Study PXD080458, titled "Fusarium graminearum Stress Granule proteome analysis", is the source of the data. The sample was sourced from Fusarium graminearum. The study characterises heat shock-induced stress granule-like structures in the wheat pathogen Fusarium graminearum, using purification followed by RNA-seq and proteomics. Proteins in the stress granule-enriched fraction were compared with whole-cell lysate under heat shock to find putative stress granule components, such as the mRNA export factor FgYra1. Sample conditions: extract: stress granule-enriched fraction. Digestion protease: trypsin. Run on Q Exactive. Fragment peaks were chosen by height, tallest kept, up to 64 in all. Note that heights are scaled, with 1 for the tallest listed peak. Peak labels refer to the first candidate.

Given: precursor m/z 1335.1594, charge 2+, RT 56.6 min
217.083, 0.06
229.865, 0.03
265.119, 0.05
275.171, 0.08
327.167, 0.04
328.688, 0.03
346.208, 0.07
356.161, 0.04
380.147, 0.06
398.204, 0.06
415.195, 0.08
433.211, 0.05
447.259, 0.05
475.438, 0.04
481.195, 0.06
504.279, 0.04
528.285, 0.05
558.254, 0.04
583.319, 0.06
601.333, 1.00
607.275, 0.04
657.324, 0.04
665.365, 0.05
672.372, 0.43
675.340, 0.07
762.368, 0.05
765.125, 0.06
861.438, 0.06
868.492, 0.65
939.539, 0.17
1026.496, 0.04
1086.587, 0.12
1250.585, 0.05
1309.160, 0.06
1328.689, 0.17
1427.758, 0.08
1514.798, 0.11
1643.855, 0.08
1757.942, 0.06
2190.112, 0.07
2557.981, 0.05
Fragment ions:
y3	275.171
y4	346.208
y5	447.259
y6	504.279
y7	601.333
y8	672.372
y10	868.492
y11	939.539
y12	1086.587
y14	1328.689
y15	1427.758
y16	1514.798
y17	1643.855
b2	217.083
b3	380.147
b4	481.195
b9	1026.496
y7-H2O	583.319
internal YT	265.119
internal APGT	327.167
internal PGTAA	398.204
internal TPSF	433.211
internal PSFTLE	675.340
Top candidate: SEYTPSFTLESVNQFAPVAPGTAAGK (near certain, 99%)
PTMs: none | Molecular formula: C120H181N29O40 | Calculated mass: 2668.3021 Da | Precursor error: +0.8 ppm